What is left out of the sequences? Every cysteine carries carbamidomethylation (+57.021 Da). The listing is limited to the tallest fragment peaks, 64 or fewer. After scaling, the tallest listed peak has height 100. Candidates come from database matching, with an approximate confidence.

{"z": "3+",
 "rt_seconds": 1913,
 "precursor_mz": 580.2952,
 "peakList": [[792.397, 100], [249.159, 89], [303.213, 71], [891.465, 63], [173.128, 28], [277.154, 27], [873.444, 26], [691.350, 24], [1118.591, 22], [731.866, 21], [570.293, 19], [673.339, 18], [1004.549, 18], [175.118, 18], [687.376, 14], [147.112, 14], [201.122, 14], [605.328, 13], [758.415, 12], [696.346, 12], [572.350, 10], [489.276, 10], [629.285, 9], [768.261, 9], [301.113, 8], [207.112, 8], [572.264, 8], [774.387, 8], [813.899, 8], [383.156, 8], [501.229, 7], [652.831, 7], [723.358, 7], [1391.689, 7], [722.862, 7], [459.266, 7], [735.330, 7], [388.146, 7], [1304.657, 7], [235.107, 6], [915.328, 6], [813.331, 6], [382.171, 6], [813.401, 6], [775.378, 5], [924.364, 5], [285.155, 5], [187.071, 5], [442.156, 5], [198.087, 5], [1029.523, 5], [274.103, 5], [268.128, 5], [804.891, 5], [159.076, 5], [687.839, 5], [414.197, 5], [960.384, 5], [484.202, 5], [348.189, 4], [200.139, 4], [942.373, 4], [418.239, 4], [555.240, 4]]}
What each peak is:
- y1, 175.118
- y2, 303.213
- y3, 418.239
- y4, 489.276
- y5, 691.350
- y6, 792.397
- y7, 891.465
- y8, 1004.549
- y9, 1118.591
- y11, 1304.657
- y11++, 652.831
- y12, 1391.689
- y12++, 696.346
- y13++, 731.866
- y14++, 813.401
- b2, 277.154
- b3, 348.189
- b7, 735.330
- y5-H2O, 673.339
- y6-H2O, 774.387
- y6-NH3, 775.378
- y12-NH3++, 687.839
- y13-H2O++, 722.862
- y13-NH3++, 723.358
- y14-NH3++, 804.891
- a2, 249.159
- internal AS, 159.076
- internal VT-CO, 173.128
- internal GE, 187.071
- internal VT, 201.122
- internal YA-CO, 207.112
- internal YA, 235.107
- internal SGE, 274.103
- internal GEN, 301.113
- internal SGEN, 388.146
- internal GENL, 414.197
- y14++ 13C, 813.899
Possible identities:
#1 IYASGENLVTW[Oxidation]ADKR [probable]
Mods: oxidation on W11; Calculated mass: 1737.8686 Da; Mass error: -2.8 ppm; Share of listed intensity explained: 75%; Cleavages seen: 13 of 14; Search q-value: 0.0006; Protein match: SusC-like TonB-dependent receptor (Fjoh_4814, A5FAF5); Residues: 1049-1063; Protein's organism: Flavobacterium johnsoniae; Neutral mass: 1737.864 Da; Residues the ladder does not order: G5-E6

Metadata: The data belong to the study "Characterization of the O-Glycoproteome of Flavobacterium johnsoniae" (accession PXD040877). Sample: Flavobacterium johnsoniae UW101. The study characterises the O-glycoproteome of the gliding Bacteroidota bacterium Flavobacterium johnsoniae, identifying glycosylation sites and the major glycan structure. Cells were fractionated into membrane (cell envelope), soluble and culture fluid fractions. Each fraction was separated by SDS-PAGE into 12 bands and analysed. Sample conditions: strain: UW101; extract: SDS-PAGE gel bands, trypsin digest. The protease used was trypsin. MS instrument: Orbitrap Fusion Lumos.